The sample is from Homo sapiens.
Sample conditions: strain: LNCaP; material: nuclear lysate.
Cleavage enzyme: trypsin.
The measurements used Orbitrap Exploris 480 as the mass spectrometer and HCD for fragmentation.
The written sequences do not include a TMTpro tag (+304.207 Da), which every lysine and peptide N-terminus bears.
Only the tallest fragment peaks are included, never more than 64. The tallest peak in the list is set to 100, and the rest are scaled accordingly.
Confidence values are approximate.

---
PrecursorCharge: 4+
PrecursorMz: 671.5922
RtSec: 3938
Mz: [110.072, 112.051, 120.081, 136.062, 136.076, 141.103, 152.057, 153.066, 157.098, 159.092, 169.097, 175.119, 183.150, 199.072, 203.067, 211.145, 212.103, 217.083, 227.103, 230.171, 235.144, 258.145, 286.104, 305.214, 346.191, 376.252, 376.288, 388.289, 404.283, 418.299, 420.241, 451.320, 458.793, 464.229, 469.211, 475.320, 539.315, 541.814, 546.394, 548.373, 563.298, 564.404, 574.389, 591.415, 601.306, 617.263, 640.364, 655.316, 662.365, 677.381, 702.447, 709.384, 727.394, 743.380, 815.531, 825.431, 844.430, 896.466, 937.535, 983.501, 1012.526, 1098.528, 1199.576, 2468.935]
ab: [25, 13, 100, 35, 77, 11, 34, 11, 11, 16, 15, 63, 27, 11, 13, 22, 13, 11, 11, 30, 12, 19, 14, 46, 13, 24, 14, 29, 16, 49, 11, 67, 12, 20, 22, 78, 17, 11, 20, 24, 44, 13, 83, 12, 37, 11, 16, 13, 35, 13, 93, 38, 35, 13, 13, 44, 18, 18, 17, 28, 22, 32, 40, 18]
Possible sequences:
1) AYTSPLIDMFNNPATAAPNSQR [90%]
Modifications: only the fixed ones
Formula: C111[13C]7H184N30[15N]2O37S
Precursor error: +0.0 ppm
Share of listed intensity explained: 30%
Protein: BAR/IMD domain-containing adapter protein 2-like 1 (BAIAP2L1, Q9UHR4)
Protein's organism: Homo sapiens
Order not fixed by the main ion series: P5-L6, I7-N12, P13-A14, P18-Q21
Interpreted peaks:
ion	m/z
imm. F	120.081
imm. Y	136.076
y1+	175.119
intact tag	305.214
b4-H2O+	709.384
y5+	601.306
b4+	727.394
b1+	376.252
y10+	1012.526
y8+	844.430
b6+	937.535
b2+	539.315
b3+	640.364
y6-NH3+	655.316
y7+	743.380